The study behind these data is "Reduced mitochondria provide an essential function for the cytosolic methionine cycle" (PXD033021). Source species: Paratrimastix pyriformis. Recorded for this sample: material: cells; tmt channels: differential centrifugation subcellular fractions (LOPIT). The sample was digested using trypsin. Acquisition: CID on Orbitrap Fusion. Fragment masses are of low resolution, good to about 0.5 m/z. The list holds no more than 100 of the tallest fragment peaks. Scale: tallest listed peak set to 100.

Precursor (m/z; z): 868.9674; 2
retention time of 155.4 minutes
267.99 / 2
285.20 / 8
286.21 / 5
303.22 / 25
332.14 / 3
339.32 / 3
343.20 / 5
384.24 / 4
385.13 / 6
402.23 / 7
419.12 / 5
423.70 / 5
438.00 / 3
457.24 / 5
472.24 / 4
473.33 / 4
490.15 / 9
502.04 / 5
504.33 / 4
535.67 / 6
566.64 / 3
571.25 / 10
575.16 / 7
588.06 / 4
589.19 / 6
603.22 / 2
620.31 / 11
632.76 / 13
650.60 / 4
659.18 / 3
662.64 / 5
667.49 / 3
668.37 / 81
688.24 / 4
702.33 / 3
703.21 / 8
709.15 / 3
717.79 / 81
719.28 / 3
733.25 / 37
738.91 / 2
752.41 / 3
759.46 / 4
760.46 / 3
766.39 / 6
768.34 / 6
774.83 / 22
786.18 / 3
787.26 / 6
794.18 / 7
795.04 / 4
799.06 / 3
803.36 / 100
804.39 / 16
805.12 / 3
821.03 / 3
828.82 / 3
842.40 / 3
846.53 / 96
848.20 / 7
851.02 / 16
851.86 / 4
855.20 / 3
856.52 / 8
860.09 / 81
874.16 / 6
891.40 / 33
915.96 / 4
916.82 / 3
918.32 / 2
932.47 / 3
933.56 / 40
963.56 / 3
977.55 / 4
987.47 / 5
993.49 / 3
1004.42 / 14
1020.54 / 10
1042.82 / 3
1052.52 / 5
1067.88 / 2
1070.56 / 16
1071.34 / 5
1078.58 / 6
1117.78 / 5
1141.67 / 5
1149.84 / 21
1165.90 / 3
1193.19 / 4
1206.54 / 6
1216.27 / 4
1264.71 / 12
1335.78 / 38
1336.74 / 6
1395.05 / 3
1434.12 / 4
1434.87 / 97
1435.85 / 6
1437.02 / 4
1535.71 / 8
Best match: (+229.16)-LNYLLSSEDAVNGL [very high, 99%]
Modified residues: a TMT 6/10/11-plex tag on the N-terminus | Chemical formula: C74[13C]4H126N17[15N]O26 | Precursor error: +0.4 ppm | Protein: peptidylprolyl isomerase (PAPYR_4128, A0ABQ8USL5) | Measured neutral mass: 1735.920 Da | Stretches of unproven order: N12-L14
Labelled peaks: 303.22 is y3, 402.23 is y4, 891.40 is y9, 1004.42 is y10, 343.20 is b1, 457.24 is b2, 620.31 is b3, 733.25 is b4, 846.53 is b5, 933.56 is b6, 1020.54 is b7, 1149.84 is b8, 1264.71 is b9, 1335.78 is b10, 1434.87 is b11, 285.20 is y3-H2O, 384.24 is y4-H2O, 571.25 is y6-NH3, 987.47 is y10-NH3, 603.22 is b3-NH3, 860.09 is prec-H2O++, 1336.74 is b10 iso1, 1435.85 is b11 iso1